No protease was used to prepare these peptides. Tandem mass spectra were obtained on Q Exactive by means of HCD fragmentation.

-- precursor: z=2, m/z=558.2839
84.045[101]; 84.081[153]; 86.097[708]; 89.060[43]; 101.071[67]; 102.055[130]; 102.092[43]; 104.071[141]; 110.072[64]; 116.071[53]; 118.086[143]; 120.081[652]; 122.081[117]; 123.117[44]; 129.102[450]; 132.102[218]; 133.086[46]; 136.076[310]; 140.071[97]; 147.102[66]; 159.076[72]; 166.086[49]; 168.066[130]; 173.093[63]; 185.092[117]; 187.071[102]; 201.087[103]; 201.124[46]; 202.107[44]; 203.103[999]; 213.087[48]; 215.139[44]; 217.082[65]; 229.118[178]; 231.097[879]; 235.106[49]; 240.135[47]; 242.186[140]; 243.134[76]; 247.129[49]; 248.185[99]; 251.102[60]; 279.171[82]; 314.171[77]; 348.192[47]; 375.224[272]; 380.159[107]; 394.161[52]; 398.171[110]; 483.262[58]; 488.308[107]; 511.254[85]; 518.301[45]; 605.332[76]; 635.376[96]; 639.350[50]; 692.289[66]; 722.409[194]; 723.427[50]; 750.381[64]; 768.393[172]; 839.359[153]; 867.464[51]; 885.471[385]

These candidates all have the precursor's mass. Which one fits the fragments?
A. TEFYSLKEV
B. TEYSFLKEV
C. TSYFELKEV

Answer: B, TEYSFLKEV. Matches (b and y ions) = 6 for A, 9 for B and 4 for C.

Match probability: 0.99
Fragment assignments: a2 at 203.10, b2 at 231.10, imm. L/I at 86.10, imm. F at 120.08, y7 at 885.47, imm. Y at 136.08, y3 at 375.22, y6 at 722.41, y2-H2O at 229.12, imm. K-NH3 at 84.08, y1 at 118.09, int. LK at 242.19, imm. E at 102.06, int. YSF at 398.17, y4 at 488.31, int. YSF-H2O at 380.16, imm. E-H2O at 84.05, y5 at 635.38, int. YSFL at 511.25, int. YS at 251.10, b3 at 394.16, y7-H2O at 867.46, int. SF at 235.11, y2 at 247.13, b2-H2O at 213.09, int. SFL at 348.19, int. FLKE at 518.30